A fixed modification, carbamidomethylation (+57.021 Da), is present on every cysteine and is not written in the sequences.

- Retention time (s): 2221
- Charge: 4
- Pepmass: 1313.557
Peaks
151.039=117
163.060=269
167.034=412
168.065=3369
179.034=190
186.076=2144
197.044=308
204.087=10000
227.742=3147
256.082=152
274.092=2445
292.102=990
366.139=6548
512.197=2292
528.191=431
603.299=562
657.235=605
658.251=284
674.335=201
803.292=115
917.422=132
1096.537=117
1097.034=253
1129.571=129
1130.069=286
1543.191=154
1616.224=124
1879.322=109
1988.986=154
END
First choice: not identified
Measured neutral mass: 5250.199 Da

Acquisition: Proteins were digested with trypsin. These are HCD spectra.